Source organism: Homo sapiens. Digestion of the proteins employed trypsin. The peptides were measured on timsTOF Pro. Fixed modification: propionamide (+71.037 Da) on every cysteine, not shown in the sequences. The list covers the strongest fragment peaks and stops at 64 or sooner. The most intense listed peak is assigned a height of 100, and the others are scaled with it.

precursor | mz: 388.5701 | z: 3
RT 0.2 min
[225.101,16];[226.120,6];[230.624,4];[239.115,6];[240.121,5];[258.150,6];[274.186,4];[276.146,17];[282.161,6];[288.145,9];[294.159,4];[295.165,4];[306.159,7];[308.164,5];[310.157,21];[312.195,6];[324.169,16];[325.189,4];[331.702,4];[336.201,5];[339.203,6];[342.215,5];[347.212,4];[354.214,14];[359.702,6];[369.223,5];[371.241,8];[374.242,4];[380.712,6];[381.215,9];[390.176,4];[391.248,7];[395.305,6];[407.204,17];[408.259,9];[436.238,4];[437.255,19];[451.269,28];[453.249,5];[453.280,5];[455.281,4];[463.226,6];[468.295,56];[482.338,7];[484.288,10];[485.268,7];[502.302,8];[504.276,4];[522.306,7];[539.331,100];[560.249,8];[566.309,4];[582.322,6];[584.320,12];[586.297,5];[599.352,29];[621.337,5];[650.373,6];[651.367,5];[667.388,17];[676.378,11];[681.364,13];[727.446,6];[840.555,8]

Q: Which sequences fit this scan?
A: HSVLKPQVQK
Confidence in the match: very strong

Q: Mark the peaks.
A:
374.242: y3
502.302: y4
599.352: y5
727.446: y6
225.101: b2
324.169: b3
437.255: b4
331.702: b6^2
258.150: y2-NH3
484.288: y4-H2O
485.268: y4-NH3
582.322: y5-NH3
306.159: b3-H2O

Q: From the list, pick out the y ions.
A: y3, y4, y5 and y6.

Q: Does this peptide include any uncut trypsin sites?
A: No missed cleavages.